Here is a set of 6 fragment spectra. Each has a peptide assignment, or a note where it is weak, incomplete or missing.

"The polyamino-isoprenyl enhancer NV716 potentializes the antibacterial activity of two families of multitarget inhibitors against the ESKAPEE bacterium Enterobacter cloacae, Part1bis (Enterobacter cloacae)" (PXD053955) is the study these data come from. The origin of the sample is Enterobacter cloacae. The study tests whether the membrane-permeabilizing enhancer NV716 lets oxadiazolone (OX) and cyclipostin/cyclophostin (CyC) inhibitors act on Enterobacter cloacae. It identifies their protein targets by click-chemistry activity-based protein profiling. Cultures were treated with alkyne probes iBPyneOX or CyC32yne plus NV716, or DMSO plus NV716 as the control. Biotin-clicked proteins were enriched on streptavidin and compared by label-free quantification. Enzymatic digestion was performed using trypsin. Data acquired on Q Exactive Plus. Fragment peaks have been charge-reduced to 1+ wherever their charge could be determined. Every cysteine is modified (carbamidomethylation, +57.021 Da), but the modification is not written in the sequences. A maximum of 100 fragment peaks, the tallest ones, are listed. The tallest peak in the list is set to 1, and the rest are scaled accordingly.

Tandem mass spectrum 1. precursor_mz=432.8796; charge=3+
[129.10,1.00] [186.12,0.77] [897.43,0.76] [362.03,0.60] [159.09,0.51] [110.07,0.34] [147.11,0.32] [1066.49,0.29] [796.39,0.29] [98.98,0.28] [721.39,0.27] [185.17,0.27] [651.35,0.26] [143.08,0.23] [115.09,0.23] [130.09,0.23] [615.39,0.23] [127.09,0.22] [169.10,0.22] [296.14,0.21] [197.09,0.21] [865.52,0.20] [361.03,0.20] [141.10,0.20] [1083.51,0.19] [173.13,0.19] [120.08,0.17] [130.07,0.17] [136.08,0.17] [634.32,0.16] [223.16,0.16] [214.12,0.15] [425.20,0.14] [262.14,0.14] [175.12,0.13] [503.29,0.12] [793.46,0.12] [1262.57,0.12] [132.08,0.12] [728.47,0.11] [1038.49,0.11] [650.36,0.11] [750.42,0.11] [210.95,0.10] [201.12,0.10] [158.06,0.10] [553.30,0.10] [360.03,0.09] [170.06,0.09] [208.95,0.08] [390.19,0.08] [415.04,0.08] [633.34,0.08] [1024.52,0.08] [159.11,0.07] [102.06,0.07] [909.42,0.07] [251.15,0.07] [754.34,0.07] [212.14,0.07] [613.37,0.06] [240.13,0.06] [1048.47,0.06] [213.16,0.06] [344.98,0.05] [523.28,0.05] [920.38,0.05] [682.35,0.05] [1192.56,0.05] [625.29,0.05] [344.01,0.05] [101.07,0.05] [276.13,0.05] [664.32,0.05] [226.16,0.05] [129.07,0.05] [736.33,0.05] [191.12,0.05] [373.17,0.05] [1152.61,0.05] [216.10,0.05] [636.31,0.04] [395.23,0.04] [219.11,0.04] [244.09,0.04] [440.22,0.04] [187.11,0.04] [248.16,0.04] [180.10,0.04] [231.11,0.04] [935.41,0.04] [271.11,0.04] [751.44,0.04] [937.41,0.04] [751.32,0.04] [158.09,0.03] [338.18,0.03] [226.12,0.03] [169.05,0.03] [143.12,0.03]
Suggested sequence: NVWTNEKYDK [0.99]
Assignments: y1 147.11, y2 262.14, y3 425.20, y4 553.30, y6 796.39, y7 897.43, y8 1083.51, b2 214.12, y1-H2O 129.10, y1-NH3 130.09, y7-H2O²⁺ 440.22, y8-NH3 1066.49, b2-NH3 197.09, a2 186.12, Imm-E 102.06, Imm-Y 136.08, Imm-W 159.09

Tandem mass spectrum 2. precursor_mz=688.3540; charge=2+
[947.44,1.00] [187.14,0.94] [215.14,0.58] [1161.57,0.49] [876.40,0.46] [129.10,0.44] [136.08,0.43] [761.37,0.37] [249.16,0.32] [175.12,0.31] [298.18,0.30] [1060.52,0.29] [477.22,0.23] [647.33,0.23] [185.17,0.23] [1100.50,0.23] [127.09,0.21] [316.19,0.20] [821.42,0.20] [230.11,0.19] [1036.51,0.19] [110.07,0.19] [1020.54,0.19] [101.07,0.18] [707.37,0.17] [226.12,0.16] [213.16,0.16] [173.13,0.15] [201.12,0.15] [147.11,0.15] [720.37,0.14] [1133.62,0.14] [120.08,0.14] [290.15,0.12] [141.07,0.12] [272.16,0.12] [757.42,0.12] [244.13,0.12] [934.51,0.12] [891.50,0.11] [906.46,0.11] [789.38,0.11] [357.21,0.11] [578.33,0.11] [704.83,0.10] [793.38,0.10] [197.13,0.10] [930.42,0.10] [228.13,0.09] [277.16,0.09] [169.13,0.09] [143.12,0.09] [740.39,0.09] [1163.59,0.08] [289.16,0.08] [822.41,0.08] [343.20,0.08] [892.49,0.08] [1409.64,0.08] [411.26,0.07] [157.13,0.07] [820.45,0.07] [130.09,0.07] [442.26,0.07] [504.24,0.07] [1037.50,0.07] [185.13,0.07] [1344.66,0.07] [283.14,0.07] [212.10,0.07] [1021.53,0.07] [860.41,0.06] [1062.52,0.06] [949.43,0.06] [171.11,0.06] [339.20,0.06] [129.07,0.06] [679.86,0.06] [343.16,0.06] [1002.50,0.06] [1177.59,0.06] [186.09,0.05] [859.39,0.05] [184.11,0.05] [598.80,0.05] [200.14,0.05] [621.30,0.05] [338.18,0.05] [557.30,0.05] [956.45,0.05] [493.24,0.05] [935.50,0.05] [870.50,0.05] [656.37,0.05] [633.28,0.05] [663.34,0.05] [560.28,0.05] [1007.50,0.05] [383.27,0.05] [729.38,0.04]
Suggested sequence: TLTIADNGIGMNR [0.99]
Assignments: y1 175.12, y2 289.16, y4 477.22, y6 647.33, y7 761.37, y8 876.40, y9 947.44, y10 1060.52, y11 1161.57, b2 215.14, b3 316.19, b7 729.38, b2-H2O 197.13, b3-H2O 298.18, b4-H2O 411.26, a2 187.14, internal-GIG 228.13

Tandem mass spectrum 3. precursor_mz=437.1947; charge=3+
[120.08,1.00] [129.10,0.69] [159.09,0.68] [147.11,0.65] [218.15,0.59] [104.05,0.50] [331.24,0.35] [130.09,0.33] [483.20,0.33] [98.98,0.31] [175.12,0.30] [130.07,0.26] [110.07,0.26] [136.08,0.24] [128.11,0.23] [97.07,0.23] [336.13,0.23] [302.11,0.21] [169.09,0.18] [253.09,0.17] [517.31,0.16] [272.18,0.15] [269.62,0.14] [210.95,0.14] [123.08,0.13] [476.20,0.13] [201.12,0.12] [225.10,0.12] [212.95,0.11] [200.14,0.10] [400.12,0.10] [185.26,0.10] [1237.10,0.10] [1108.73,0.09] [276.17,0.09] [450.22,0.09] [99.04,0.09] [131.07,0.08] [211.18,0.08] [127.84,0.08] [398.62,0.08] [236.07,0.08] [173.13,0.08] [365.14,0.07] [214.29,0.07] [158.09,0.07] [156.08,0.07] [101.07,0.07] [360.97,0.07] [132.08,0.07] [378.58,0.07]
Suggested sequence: MDHFM(+15.99)DWLAK [0.50]; or M(+15.99)DHFMDWLAK [0.40]
Assignments for the first candidate: y1 147.11, y2 218.15, y3 331.24, y4 517.31, y1-H2O 129.10, y1-NH3 130.09, y2-H2O 200.14, y2-NH3 201.12, internal-DH-CO 225.10, internal-DH 253.09, internal-DW 302.11, Imm-M 104.05, Imm-H 110.07, Imm-F 120.08, Imm-W 159.09

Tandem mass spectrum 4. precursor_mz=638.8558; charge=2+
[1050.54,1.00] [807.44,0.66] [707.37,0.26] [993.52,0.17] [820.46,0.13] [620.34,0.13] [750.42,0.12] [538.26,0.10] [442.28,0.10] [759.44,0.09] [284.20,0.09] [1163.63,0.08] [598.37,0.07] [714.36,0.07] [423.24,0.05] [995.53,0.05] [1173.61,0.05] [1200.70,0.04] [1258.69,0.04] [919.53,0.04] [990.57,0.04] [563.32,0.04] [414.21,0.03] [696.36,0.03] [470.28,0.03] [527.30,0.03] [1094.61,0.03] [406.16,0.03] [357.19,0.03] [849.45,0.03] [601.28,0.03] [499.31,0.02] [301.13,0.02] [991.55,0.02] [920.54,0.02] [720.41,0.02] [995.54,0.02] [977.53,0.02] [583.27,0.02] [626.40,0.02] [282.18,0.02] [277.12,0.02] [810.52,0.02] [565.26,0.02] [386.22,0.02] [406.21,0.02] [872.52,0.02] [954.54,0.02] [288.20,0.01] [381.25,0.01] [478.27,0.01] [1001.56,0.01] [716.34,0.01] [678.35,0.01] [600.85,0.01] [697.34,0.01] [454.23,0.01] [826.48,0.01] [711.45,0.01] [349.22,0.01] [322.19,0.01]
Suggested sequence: LLGWGLVDTFR [0.99]
Assignments: y2 322.19, y3 423.24, y4 538.26, y6 750.42, y7 807.44, y8 993.52, y9 1050.54, y10 1163.63, b3 284.20, b4 470.28, b5 527.30, y3-NH3 406.21, a4 442.28, a5 499.31, internal-GWG 301.13, internal-LGW 357.19, internal-LGWG 414.21

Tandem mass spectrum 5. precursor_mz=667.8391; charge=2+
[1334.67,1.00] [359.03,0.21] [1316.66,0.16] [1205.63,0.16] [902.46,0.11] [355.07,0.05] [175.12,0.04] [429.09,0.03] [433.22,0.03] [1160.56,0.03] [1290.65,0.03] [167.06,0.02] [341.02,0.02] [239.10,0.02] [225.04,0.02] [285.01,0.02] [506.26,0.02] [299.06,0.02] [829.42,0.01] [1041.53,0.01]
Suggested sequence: EFRPGIETTER [0.90]
Assignments: y1 175.12, y4 506.26, y8 902.46, y10 1205.63, b3 433.22, b7 829.42, b10 1160.56, y9-NH3 1041.53, parent 1334.67

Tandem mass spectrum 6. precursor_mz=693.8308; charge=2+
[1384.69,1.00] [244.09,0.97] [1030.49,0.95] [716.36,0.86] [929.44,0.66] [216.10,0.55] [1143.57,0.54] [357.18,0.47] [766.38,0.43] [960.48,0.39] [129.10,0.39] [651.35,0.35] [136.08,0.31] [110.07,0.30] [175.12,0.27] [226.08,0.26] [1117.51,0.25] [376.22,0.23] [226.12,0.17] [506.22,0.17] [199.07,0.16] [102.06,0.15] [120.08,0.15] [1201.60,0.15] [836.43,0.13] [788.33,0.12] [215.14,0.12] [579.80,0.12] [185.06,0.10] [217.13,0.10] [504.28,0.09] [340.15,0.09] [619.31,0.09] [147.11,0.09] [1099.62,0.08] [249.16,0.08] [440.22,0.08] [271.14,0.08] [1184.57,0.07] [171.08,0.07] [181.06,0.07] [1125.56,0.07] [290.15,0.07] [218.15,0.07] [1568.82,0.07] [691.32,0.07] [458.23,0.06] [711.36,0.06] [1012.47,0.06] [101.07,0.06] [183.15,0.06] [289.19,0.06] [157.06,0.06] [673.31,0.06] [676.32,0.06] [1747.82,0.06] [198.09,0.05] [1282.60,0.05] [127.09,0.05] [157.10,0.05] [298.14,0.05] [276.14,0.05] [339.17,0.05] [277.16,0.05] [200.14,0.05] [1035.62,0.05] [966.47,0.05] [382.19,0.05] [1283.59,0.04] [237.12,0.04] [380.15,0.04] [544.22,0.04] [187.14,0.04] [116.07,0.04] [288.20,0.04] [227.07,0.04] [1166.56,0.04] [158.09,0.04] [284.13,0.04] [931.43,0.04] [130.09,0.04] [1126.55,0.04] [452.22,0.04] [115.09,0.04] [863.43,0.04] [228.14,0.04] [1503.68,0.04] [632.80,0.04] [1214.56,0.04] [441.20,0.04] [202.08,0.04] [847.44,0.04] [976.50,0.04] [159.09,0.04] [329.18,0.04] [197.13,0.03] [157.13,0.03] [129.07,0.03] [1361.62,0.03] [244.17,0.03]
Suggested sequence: NELTYDFQSAAK [0.99]
Assignments: y1 147.11, y2 218.15, y3 289.19, y4 376.22, y5 504.28, y6 651.35, y7 766.38, y8 929.44, y9 1030.49, y10 1143.57, b2 244.09, b3 357.18, b4 458.23, y1-H2O 129.10, y1-NH3 130.09, y2-H2O 200.14, y9-H2O 1012.47, y10-H2O 1125.56, y10-NH3 1126.55, b2-H2O 226.08, b2-NH3 227.07, b3-H2O 339.17, b3-NH3 340.15, b4-H2O 440.22, b4-NH3 441.20, a2 216.10, a3 329.18, internal-LT-CO 187.14, internal-LT-H2O 197.13, internal-LT 215.14, internal-FQ 276.14, internal-TYD 380.15, Imm-Q 101.07, Imm-E 102.06, Imm-F 120.08, Imm-Y 136.08